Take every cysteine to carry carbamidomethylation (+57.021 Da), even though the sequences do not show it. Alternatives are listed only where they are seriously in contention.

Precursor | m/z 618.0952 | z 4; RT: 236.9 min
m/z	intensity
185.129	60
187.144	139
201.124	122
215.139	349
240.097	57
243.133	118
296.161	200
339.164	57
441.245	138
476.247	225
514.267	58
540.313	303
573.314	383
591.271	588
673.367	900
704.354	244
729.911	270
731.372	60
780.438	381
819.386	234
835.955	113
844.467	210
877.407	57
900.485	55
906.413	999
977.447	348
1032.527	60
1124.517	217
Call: ALQQVLEQTLSLLAAKEDNEKK (confidence 0.90)
Modified residues: none
Error: +1.2 ppm
Share of listed intensity explained: 55%
Bonds covered: 9 of 21
Protein: Mechanosensitive channel protein, intermediate (Smaller, MscS-like) conductance, K+ efflux (kefA, Q88CW3)
Protein positions: 52-73
Assigned peaks:
673.367  y12^2
573.314  y10^2
780.438  y14^2
215.139  int TL
540.313  b5
729.911  y13^2
844.467  y15^2
296.161  b3-NH3
187.144  int TL-CO
441.245  b4
201.124  int LS
243.133  int LE
835.955  y15-NH3^2
1032.527  y9
185.129  b2
900.485  y16-NH3^2

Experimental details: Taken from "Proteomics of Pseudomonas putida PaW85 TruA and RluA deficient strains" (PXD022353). The analysed material came from Pseudomonas putida KT2440. Sample conditions: strain: PaW85 (KT2440 isogenic); material: whole cells; genotype: rluA deletion; medium: M9 glucose + casamino acids; time: mid-log phase. Digestion: trypsin. These spectra were measured on LTQ Orbitrap XL.